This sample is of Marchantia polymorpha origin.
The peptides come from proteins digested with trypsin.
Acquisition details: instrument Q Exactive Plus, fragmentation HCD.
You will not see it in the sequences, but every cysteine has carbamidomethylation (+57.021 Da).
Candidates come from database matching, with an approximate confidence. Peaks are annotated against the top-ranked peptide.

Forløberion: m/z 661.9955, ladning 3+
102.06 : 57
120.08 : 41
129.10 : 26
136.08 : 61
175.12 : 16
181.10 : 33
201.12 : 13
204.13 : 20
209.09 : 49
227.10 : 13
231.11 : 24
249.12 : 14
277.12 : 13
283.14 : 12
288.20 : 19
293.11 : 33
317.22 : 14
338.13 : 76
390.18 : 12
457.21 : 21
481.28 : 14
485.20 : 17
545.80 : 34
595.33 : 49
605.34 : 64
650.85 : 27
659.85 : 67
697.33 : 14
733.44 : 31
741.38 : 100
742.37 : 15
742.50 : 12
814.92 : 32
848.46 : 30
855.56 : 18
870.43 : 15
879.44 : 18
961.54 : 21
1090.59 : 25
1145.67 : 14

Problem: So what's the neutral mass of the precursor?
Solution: Result 1982.965 Da; calc: (m/z − 1.00728) × 3.

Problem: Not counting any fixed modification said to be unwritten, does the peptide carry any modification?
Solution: Modifications to report: none.

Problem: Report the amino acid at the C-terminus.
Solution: That is arginine (R).

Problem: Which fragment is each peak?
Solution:
175.12: y1
288.20: y2
605.34: y5
733.44: y6
848.46: y7
961.54: y8
481.28: y8++
1090.59: y9
545.80: y9++
595.33: y10++
659.85: y11++
741.38: y12++
814.92: y13++
879.44: y14++
227.10: b2
650.85: y11-H2O++
870.43: y14-H2O++
209.09: b2-H2O
338.13: b3-H2O
485.20: b4-H2O
102.06: a1
249.12: int. EF-CO
277.12: int. EF
293.11: int. YE
120.08: immonium F
136.08: immonium Y

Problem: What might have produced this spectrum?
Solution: EPEFYEVELDKPYGLR
Probability correct: 0.99

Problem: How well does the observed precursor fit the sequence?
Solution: Using the theoretical m/z of 661.9948, one obtains an error of +1.1 ppm.

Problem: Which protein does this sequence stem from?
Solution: Uncharacterized protein (AXG93_2278s1080, A0A176WG27), residues 82 to 97.

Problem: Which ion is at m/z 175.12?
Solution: m/z 175.12 is y1: the last residue (R), charge 1+.